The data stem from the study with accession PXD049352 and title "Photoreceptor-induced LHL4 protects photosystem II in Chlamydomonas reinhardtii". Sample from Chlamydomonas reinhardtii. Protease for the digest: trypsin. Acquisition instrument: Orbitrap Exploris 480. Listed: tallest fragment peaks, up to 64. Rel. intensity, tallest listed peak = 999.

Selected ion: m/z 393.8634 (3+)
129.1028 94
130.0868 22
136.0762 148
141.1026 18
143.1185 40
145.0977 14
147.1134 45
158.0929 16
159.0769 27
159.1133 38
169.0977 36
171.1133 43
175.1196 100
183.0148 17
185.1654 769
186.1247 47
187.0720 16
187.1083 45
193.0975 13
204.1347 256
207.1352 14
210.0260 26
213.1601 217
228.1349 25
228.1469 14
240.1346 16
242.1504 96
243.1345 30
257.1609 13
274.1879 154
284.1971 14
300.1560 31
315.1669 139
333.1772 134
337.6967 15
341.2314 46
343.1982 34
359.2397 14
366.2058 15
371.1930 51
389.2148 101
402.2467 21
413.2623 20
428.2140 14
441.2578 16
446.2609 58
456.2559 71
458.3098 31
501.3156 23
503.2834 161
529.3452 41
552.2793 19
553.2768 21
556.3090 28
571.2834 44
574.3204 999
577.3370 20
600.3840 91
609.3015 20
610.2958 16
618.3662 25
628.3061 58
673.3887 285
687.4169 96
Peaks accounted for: y1 +R (175.1196), y2 +V (274.1879), y3 +D (389.2148), y4 +Y (552.2793), y5 +G (609.3015), b2 +RA (228.1469), b3 +L (341.2314), b4 +D (456.2559), b5 +D (571.2834), b6 +G (628.3061), y1-NH3 (158.0929), y2-NH3 (257.1609), b5-H2O (553.2768), b6-H2O (610.2958), imm. Y (136.0762)
Likeliest peptide: RALDDGYDVR (99%)
Mods: none
Elemental formula: C49H78N16O18
Monoisotopic mass: 1178.5680 Da
Mass error: +0.3 ppm
Explained intensity: 16%
Cleavages seen: 8 of 9
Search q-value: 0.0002
Protein match: NmrA-like domain-containing protein (CHLRE_02g142146v5, A8JDK2)
Residues: 72-81
Observed mass: 1178.568 Da
Residues the ladder does not order: R1-A2